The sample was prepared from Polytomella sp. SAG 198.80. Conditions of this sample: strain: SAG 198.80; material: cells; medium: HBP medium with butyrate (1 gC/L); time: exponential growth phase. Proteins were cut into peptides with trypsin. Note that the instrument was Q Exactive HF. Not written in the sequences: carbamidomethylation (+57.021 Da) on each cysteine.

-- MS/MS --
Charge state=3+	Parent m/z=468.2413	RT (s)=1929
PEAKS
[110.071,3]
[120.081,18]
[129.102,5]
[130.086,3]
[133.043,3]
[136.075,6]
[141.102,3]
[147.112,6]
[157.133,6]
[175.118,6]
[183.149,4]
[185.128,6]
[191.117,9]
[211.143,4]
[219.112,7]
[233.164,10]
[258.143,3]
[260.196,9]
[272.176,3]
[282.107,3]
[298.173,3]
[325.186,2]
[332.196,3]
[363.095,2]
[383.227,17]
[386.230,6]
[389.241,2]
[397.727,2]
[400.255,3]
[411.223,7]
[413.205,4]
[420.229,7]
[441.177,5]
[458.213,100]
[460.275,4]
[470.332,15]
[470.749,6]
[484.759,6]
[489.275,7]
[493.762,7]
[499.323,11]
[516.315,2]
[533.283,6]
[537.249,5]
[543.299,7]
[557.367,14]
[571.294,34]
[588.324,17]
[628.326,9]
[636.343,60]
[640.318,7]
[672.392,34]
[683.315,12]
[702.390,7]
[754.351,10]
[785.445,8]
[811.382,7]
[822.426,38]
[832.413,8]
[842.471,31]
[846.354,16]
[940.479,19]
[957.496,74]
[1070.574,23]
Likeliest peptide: RWDLCDSPILK
How sure: high
Also possible: n/a
Modified residues: only the fixed ones
Elemental formula: C62H99N17O18S
Precursor error: -3.8 ppm
Intensity explained: 33%
Assignments: y1-H2O (129.10), y1-NH3 (130.09), imm(C(cam)) (133.04), y1 (147.11), y2 (260.20), internal SPI (298.17), internal CDS (363.10), internal DSPI (413.21), b3 (458.21), y4 (470.33), a4 (543.30), y5 (557.37), b4 (571.29), y6 (672.39), y7 (832.41), b6 (846.35)